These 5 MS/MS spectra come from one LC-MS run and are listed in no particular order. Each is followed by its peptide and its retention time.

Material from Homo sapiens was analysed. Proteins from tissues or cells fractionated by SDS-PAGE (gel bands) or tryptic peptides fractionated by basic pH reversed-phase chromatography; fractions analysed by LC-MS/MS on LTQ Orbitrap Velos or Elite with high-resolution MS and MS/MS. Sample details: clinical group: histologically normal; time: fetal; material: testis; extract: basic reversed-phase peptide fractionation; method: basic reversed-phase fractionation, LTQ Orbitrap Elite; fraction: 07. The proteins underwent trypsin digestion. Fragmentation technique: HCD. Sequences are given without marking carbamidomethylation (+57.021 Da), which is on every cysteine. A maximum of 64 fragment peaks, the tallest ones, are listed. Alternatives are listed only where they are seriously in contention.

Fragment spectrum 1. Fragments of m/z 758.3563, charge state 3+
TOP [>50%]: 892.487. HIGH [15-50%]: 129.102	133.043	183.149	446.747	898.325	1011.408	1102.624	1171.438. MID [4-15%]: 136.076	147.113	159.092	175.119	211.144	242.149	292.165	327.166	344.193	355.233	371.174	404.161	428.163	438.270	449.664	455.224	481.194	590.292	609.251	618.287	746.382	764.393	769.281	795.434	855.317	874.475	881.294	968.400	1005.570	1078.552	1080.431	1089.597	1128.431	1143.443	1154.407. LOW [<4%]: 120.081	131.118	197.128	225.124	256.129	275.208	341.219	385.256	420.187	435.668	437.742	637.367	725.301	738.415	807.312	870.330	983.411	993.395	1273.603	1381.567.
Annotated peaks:
y1 +K: 147.11
y2 +K: 275.21
y3 +Y: 438.27
y5 +AQ: 637.37
y6 +T: 738.42
y7 +G: 795.43
y8 +P: 892.49
y8^2: 446.75
y9 +L: 1005.57
y10 +P: 1102.62
b4: 481.19
b5 +Q: 609.25
b6 +C: 769.28
b7 +E: 898.33
b7^2: 449.66
b8 +L: 1011.41
b9 +C: 1171.44
b11 +PL: 1381.57
y1-H2O: 129.10
y8-H2O: 874.48
y8-H2O^2: 437.74
b7-NH3: 881.29
b8-H2O: 993.40
b9-NH3: 1154.41
a7: 870.33
a8: 983.41
a9: 1143.44
int(PL-CO): 183.15
int(PL): 211.14
int(PGT): 256.13
int(YK): 292.17
int(PGTA): 327.17
int(LCP): 371.17
int(PGTAQ): 455.22
int(PGTAQY): 618.29
C(cam) immonium: 133.04
Y immonium: 136.08
W immonium: 159.09
Match: [Carbamyl]-GWGHQCELCPLPGTAQYKK [firm]
Recorded at 38.9 min

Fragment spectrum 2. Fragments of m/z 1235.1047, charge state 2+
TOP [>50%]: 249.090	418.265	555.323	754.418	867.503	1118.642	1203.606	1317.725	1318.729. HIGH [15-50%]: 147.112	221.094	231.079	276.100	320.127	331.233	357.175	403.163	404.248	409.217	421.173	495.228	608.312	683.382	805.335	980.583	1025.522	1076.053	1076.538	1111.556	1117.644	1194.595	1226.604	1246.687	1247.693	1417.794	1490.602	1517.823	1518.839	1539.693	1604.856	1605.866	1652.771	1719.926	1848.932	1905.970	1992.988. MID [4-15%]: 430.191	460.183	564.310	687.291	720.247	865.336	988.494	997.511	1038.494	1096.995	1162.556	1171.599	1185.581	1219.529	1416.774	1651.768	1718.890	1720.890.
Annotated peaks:
y1 +K: 147.11
y3 +AI: 331.23
y4 +S: 418.27
y5 +H: 555.32
y6 +Q: 683.38
y7 +A: 754.42
y8 +I: 867.50
y9 +L: 980.58
y10 +H: 1117.64
y11 +E: 1246.69
y12 +A: 1317.73
b2 +M[Oxidation]T: 249.09
b3 +A: 320.13
b4 +T: 421.17
b9: 865.34
b2-H2O: 231.08
b4-CH4SO: 357.18
b4-H2O: 403.16
b5-H2O: 460.18
b8-CH4SO: 687.29
b22-NH3^2: 1097.00
a2: 221.09
int(HSAI): 409.22
y12 M+1: 1318.73
Match: M[Oxidation]TATGSGENSTVAEHLIAQHSAIK [firm]
Recorded at 34.3 min

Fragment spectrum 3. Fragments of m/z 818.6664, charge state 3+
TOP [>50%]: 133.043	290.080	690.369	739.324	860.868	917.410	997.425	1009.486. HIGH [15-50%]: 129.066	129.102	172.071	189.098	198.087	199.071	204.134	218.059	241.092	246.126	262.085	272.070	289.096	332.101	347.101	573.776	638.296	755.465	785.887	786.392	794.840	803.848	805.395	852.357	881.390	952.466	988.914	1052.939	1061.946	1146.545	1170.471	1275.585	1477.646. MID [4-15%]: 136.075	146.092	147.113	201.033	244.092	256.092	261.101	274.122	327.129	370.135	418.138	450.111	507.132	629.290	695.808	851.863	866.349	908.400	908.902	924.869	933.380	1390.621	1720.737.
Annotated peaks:
y1 +K: 147.11
y5: 690.37
y6 +D: 805.40
y7 +F: 952.47
y8 +G: 1009.49
y9 +H: 1146.55
y9^2: 573.78
y10 +E: 1275.59
y10^2: 638.30
y11 +D: 1390.62
y11^2: 695.81
y12 +S: 1477.65
y12^2: 739.32
y13^2 +E: 803.85
y14 +N: 1720.74
y14^2: 860.87
y15^2 +L: 917.41
y16^2 +C: 997.43
y17^2 +E: 1061.95
y19^2 +GC: 1170.47
b2 +[Carbamyl]-AG: 172.07
b3 +C: 332.10
y1-H2O: 129.10
y10-H2O^2: 629.29
y13-H2O^2: 794.84
y14-H2O^2: 851.86
y14-NH3^2: 852.36
y15-H2O^2: 908.40
y15-NH3^2: 908.90
y16-NH3^2: 988.91
y17-H2O^2: 1052.94
int(GC): 218.06
int(NE): 244.09
int(CL-CO): 246.13
int(CE-CO): 262.09
int(CE-H2O): 272.07
int(CL): 274.12
int(CE): 290.08
int(GCE): 347.10
int(CEC): 450.11
int(GCEC): 507.13
C(cam) immonium: 133.04
Match: [Carbamyl]-AGCECLNESDEHGFDNCLRK [firm]
Recorded at 33.8 min

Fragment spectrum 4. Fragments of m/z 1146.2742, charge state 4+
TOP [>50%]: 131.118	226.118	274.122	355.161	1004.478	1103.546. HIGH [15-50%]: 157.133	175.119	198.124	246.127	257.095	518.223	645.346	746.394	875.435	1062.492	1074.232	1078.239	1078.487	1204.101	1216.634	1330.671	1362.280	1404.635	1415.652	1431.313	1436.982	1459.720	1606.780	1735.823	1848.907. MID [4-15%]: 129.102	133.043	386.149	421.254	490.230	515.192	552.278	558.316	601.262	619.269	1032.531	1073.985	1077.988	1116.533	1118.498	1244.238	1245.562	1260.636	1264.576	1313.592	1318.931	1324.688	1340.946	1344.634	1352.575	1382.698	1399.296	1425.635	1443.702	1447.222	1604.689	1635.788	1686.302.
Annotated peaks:
y1 +R: 175.12
y3 +FV: 421.25
y4 +H: 558.32
y5 +S: 645.35
y6 +T: 746.39
y7 +E: 875.44
y8 +E: 1004.48
y9 +V: 1103.55
y9^2: 552.28
y10 +L: 1216.63
y11 +N: 1330.67
y12 +E: 1459.72
y13 +F: 1606.78
y14 +E: 1735.82
y15 +L: 1848.91
y17^2 +SK: 1032.53
y20^2 +SQQ: 1204.10
y21^2 +L: 1260.64
y22^2 +K: 1324.69
y31^3: 1264.58
y32^3 +Y: 1318.93
y34^3 +QE: 1404.64
y35^4 +P: 1077.99
b2 +IC: 274.12
a2: 246.13
int(PQ-CO): 198.12
int(PQ): 226.12
int(PQE): 355.16
int(CPQ): 386.15
int(CPQE): 515.19
int(PQEY): 518.22
int(PQEYT): 619.27
C(cam) immonium: 133.04
y35^4 M+1: 1078.24
y35^4 M+2: 1078.49
Match: ICPQEYTCCTTEM[Oxidation]EDKLSQQSKLEFENLVEETSHFVR [good]
Recorded at 65.0 min

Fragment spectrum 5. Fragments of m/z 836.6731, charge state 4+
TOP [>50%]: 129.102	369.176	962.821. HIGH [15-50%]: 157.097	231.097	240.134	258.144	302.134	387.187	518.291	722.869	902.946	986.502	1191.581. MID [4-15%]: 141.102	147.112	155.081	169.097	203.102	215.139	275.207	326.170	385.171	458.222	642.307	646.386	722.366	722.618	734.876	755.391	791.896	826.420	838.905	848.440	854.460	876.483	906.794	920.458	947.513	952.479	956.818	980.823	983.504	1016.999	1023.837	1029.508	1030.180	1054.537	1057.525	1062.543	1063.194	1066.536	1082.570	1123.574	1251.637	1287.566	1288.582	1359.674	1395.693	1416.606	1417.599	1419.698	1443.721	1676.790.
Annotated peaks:
y1 +K: 147.11
y2 +K: 275.21
y5 +GGE: 518.29
y6 +K: 646.39
y8 +TE: 876.48
y9 +A: 947.51
y10 +D: 1062.54
y11 +E: 1191.58
y15: 1676.79
y15^2: 838.91
y16^2 +K: 902.95
y17^2 +V: 952.48
y18^2 +E: 1017.00
y19^2 +V: 1066.54
y22^2 +KEI: 1251.64
y24^2 +SE: 1359.67
y24^3: 906.79
y26^2 +PA: 1443.72
y26^3: 962.82
y27^3 +A: 986.50
y28^3 +E: 1029.51
y29^3 +T: 1063.19
b1 +[Carbamyl]-I: 157.10
b2 +T: 258.14
b3 +E: 387.19
b4 +A: 458.22
b27^3: 980.82
b28^3 +E: 1023.84
y19-H2O^2: 1057.53
b2-H2O: 240.13
b3-H2O: 369.18
a1: 129.10
int(AP-CO): 141.10
int(AP): 169.10
int(TE-CO): 203.10
int(TE): 231.10
int(TEA): 302.13
int(PASE): 385.17
int(PASEKE): 642.31
Match: [Carbamyl]-ITEAPASEKEIVEVKEENIEDATEKGGEKK [firm]
Recorded at 40.3 min